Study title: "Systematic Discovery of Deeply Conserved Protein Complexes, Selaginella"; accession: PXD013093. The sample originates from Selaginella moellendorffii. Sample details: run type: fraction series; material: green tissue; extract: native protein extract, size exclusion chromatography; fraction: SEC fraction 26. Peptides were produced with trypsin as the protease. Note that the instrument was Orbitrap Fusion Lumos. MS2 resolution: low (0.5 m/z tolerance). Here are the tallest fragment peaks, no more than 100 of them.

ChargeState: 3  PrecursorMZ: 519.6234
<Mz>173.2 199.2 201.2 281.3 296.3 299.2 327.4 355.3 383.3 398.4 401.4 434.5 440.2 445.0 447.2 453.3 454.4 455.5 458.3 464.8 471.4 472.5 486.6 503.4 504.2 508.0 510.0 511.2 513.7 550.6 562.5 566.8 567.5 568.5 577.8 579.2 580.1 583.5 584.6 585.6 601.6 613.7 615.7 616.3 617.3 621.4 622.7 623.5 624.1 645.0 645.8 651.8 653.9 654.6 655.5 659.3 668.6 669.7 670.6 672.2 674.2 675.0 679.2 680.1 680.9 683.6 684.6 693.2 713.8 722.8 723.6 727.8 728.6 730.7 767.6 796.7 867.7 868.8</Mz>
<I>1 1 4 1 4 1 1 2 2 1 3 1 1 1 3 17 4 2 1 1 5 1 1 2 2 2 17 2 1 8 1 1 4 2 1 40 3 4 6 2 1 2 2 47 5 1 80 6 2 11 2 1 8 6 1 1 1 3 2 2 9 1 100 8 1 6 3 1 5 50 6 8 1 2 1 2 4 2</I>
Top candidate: ISISGAGGFIASHIAR (confident, 99%)
PTMs: none; Formula: C69H113N21O20; Mass error: +0.8 ppm; Explained intensity: 58%; Bonds covered: 7 of 15; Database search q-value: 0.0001
Labelled peaks: 583.5 is y5 | 654.6 is y6 | 550.6 is y11++ | 579.2 is y12++ | 622.7 is y13++ | 679.2 is y14++ | 453.3 is y14+++ | 722.8 is y15++ | 201.2 is b2 | 401.4 is b4 | 296.3 is b3-H2O | 383.3 is b4-H2O | 655.5 is y6 isotope